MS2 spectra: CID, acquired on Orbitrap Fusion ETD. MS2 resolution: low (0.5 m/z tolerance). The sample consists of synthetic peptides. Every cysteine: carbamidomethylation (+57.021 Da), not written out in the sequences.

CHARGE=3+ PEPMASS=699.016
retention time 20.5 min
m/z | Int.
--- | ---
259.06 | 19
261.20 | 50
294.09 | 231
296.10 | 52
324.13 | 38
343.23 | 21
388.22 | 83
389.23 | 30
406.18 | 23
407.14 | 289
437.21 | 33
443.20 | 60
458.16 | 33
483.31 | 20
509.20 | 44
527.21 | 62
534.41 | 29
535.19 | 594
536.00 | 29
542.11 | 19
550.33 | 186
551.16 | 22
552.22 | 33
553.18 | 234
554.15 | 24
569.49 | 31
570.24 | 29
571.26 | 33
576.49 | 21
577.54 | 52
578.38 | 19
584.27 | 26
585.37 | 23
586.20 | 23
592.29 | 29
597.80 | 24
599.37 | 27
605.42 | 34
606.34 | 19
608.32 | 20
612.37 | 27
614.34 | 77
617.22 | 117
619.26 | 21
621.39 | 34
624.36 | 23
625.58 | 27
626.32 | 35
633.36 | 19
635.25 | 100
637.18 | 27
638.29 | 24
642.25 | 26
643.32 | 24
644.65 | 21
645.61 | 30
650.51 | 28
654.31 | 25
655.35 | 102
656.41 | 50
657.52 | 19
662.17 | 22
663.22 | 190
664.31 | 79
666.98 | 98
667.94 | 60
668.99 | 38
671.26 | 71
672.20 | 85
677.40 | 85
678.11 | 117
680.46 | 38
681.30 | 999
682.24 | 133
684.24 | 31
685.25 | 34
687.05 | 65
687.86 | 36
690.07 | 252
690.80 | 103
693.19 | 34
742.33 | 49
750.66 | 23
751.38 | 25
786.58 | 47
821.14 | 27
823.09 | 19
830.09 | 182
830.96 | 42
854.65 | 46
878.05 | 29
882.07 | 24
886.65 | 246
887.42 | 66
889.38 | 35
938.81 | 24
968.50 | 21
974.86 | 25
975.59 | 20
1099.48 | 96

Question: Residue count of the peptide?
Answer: 17 residues.

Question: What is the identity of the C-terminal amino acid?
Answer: That is lysine (K).

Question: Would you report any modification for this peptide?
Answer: Yes, it is modified: oxidation on M14.

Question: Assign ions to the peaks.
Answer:
a_2	296.10
b_2	324.13
b_3	437.21
y_5	617.22
b_11-H2O(2+)	681.30
b_11(2+)	690.80
y_14(2+)	830.09
y_15(2+)	886.65

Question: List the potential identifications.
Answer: {"CYISALHIHQRVHM(ox)GEK": "99%"}